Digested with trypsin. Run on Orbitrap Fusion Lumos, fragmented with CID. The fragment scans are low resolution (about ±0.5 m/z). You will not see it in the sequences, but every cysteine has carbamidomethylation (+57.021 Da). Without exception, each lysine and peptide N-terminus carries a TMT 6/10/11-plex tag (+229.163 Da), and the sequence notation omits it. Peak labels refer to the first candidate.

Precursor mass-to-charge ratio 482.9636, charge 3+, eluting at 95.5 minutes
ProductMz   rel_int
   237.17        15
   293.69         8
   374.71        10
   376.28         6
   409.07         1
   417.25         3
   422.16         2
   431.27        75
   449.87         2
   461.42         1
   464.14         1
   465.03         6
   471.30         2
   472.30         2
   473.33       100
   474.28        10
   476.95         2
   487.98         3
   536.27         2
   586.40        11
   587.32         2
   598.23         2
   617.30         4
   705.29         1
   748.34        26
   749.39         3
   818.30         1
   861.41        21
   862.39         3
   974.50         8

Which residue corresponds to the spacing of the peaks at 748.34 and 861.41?
They sit 113.07 apart, and that matches leucine or isoleucine (L/I) (residue mass 113.08).

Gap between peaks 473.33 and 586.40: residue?
The spacing comes out at 113.07. That corresponds to leucine or isoleucine (L/I), residue mass 113.08.

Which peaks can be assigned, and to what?
y2^2 237.17, y3^2 293.69, b6^2 374.71, y1 376.28, b7^2 431.27, y2 473.33, y2 iso1 474.28, b8^2 487.98, b9^2 536.27, y3 586.40, y3 iso1 587.32, b5 617.30, b6 748.34, b6 iso1 749.39, b7 861.41, b7 iso1 862.39, b8 974.50

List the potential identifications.
ASTAGMILPK (prob. 0.99)

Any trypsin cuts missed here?
Count: 0.

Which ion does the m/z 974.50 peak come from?
Peak at m/z 974.50, assigned b8: the first 8 residues (ASTAGMIL), charge 1+.

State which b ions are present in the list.
b5, b6, b7, b8 and b9.

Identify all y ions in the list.
y1, y2 and y3.